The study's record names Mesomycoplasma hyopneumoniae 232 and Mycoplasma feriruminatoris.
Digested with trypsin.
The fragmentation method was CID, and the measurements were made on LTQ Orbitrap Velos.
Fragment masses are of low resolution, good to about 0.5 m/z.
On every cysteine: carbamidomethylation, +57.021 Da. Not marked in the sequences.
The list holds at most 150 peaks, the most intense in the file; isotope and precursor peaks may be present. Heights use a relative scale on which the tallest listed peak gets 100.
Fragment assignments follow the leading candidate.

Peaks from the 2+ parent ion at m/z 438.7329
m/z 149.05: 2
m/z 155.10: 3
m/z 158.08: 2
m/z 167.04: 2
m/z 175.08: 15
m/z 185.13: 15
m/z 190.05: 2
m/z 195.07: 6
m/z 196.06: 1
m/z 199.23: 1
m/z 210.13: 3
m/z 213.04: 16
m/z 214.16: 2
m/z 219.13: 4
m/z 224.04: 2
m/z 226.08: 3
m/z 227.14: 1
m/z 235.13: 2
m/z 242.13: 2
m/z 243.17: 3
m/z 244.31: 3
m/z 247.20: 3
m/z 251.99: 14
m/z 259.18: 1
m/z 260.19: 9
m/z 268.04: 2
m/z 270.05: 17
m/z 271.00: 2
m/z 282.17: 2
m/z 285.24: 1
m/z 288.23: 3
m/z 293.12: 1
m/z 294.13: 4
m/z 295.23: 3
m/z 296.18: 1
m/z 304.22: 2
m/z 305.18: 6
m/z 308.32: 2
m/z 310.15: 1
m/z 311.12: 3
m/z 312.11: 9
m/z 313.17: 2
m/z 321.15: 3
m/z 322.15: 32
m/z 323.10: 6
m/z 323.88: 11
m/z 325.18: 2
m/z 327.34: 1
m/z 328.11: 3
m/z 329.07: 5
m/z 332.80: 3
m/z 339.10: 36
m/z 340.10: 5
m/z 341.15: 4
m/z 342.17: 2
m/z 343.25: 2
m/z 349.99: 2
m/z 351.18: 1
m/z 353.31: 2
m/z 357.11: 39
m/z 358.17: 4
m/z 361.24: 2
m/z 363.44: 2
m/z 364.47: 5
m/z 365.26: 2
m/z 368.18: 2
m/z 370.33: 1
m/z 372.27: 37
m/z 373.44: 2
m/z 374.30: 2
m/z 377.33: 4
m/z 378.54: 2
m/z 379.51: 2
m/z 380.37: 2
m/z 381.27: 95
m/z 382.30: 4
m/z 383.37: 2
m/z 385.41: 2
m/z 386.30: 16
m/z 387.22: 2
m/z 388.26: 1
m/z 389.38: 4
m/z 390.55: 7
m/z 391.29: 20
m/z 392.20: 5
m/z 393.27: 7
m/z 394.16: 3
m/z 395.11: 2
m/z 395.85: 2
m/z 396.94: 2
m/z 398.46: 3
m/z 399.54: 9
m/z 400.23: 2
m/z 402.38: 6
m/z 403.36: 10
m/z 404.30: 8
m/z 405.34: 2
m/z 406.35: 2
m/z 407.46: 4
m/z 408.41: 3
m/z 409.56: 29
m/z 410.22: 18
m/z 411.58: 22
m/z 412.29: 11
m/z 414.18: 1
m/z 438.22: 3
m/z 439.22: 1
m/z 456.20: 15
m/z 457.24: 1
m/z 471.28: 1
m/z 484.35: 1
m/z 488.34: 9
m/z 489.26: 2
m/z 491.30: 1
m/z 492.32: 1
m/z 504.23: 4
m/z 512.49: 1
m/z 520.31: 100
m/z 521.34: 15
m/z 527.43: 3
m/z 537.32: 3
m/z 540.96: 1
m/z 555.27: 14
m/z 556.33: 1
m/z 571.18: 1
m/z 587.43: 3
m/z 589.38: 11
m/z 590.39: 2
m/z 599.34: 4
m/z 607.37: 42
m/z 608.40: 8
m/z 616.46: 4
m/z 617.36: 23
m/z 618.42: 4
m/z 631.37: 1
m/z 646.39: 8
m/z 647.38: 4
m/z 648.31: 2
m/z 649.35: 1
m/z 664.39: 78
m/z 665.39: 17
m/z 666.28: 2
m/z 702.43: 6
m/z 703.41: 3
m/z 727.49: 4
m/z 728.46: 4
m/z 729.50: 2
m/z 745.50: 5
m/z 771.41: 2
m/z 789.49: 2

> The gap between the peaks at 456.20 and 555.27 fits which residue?
The gap comes to 99.07. The residue that fits is valine (V), residue mass 99.07.

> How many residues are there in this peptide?
Peptide length = 8 residues.

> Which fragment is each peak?
y1 +R = 175.08; y2 +F = 322.15; y4 +VV = 520.31; y5 +S = 607.37; y6 +G = 664.39; y7^2+ +P = 381.27; b2 +DP = 213.04; b3 +G = 270.05; b4 +S = 357.11; b5 +V = 456.20; b6 +V = 555.27; y1-NH3 = 158.08; y2-NH3 = 305.18; y6-H2O = 646.39; b2-H2O = 195.07; b3-H2O = 251.99; b4-H2O = 339.10; b6-H2O = 537.32; a2 = 185.13; b4 isotope = 358.17; b5 isotope = 457.24; y4 isotope = 521.34; b6 isotope = 556.33; y5 isotope = 608.40; y6 isotope = 665.39

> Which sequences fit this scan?
DPGSVVFR
Posterior probability: 0.99
Competing matches: -

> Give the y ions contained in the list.
y1, y2, y4, y5, y6 and y7.

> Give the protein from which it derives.
Signal recognition particle receptor FtsY (ftsY, Q602E2, Mesomycoplasma hyopneumoniae), residues 190 to 197.

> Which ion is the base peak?
The signal at m/z 520.31 corresponds to y4, namely the last 4 residues (VVFR), charge 1+.

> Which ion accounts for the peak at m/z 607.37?
m/z: 607.37 | Ion: y5 | Description: the last 5 residues (SVVFR), charge 1+